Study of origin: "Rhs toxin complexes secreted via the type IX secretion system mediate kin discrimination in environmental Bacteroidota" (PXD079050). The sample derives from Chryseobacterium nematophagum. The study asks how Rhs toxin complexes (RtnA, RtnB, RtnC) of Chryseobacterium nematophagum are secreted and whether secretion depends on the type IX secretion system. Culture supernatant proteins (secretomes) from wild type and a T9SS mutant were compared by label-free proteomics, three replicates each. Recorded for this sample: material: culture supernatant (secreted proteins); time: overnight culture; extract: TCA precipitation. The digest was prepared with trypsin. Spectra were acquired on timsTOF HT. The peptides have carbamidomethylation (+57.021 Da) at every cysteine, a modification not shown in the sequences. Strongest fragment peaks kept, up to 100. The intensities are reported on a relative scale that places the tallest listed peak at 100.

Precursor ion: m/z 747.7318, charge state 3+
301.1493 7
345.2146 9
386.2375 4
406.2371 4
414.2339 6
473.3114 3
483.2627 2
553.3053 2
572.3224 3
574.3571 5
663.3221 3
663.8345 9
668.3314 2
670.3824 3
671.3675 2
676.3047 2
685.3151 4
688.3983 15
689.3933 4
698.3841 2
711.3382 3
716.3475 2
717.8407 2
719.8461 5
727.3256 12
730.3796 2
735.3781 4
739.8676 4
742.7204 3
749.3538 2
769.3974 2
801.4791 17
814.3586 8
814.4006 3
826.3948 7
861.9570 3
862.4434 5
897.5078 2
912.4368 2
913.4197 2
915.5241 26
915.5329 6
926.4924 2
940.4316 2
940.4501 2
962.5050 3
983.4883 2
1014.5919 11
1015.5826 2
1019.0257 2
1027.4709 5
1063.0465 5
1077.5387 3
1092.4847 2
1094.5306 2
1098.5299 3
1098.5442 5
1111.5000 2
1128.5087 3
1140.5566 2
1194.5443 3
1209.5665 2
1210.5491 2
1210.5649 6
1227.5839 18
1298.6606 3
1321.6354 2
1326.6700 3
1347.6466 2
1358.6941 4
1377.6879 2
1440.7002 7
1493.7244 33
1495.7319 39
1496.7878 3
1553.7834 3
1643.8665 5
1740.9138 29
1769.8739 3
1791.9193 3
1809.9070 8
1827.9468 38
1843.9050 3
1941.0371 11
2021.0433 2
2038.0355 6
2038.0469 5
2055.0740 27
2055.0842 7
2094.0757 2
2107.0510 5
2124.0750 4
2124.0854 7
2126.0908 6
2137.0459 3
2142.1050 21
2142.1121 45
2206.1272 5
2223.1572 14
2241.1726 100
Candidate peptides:
#1 VSNISPKENEEVNINTKPTK - 99%
Modifications: none; Theoretical neutral mass: 2240.1648 Da; Mass error: +3.9 ppm; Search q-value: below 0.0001; Species: Chryseobacterium nematophagum; Stretches of unproven order: K7-E10, P18-K20
Annotated peaks: {"b3": 301.1493, "y3": 345.2146, "a4": 386.2375, "b4": 414.2339, "y4": 473.3114, "b5-H2O": 483.2627, "y10++": 572.3224, "y5": 574.3571, "b12++": 663.8345, "y6-H2O": 670.3824, "y6-NH3": 671.3675, "y6": 688.3983, "int(PKENEE)": 727.3256, "y7": 801.4791, "y15-H2O++": 861.9570, "y15-NH3++": 862.4434, "y8-H2O": 897.5078, "y8": 915.5241, "y17-NH3++": 962.5050, "y9": 1014.5919, "y18-H2O++": 1019.0257, "y19-NH3++": 1063.0465, "b10": 1098.5442, "b11-H2O": 1209.5665, "b11-NH3": 1210.5649, "b11": 1227.5839, "a12": 1298.6606, "b12": 1326.6700, "b13": 1440.7002, "b14": 1553.7834, "y14": 1643.8665, "y15": 1740.9138, "y16": 1827.9468, "y17": 1941.0371, "y18-NH3": 2038.0469, "y18": 2055.0740, "y19-H2O": 2124.0854, "y19": 2142.1050, "precursor": 2241.1726}